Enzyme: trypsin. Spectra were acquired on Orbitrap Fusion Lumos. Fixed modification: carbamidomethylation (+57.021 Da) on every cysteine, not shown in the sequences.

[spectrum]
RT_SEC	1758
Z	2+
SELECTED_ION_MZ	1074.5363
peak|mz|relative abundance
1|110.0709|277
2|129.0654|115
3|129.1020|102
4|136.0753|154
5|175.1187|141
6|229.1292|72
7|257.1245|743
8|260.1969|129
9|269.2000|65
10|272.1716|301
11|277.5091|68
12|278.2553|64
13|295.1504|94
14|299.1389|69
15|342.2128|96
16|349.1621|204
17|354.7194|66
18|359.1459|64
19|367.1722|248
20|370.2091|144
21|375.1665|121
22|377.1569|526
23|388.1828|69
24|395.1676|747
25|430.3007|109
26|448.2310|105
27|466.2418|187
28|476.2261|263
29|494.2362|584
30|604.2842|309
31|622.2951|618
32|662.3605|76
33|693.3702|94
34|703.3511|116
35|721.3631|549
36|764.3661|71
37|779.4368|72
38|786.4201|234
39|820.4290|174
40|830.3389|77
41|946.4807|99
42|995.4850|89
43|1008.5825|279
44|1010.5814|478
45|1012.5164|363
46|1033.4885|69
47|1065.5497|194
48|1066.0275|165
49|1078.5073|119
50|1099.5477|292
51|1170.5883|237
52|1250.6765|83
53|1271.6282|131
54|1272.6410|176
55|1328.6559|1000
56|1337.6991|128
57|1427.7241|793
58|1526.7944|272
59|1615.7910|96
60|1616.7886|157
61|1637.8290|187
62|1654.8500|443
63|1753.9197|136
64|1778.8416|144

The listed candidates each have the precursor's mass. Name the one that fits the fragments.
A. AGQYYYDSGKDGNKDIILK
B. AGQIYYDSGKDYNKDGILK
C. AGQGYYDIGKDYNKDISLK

Answer: B (AGQIYYDSGKDYNKDGILK).

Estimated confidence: near certain
Assigned peaks:
- y2 +LK, 260.1969
- y4 +GI, 430.3007
- y9, 1065.5497
- y11 +GK, 1250.6765
- y12 +S, 1337.6991
- y14 +YD, 1615.7910
- y15 +Y, 1778.8416
- y16^2 +I, 946.4807
- b2 +AG, 129.0654
- b3 +Q, 257.1245
- b4 +I, 370.2091
- y1-18, 129.1020
- a3, 229.1292
- a4, 342.2128
- precursor-17^2, 1066.0275
- immonium Y, 136.0753
- y14 13C, 1616.7886